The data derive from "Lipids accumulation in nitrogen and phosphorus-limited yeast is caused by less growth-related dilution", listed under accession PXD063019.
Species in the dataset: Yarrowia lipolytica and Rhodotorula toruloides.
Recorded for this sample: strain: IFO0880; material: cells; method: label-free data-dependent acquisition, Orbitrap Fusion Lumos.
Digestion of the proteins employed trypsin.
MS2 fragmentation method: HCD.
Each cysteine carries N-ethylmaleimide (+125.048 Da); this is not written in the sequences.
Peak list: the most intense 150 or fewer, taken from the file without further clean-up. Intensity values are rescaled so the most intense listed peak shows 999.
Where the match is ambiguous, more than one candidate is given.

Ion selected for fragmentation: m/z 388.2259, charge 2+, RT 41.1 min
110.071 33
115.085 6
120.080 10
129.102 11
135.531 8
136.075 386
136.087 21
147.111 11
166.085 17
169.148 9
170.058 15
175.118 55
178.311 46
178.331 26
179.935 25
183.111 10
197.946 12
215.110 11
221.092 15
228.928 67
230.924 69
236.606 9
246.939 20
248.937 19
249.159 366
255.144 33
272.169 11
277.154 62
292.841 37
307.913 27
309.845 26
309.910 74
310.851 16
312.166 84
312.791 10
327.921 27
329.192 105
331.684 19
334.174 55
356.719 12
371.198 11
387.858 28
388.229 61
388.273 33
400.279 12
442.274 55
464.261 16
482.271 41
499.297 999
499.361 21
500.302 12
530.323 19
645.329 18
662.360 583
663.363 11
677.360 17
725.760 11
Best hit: IYGIGPR
Match confidence: 99%
Calculated mass: 774.4388 Da | Backbone bonds with an ion: 6 of 6 | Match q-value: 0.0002 | Taxon: Rhodotorula toruloides | Residues whose order the peaks leave open: none
Assigned peaks:
136.075: imm Y
175.118: y1
221.092: internal YG
249.159: a2
255.144: y2-NH3
272.169: y2
277.154: b2
312.166: y3-NH3
329.192: y3
331.684: y6²⁺
334.174: b3
442.274: y4
482.271: y5-NH3
499.297: y5
500.302: y5 iso1
645.329: y6-NH3
662.360: y6
663.363: y6 iso1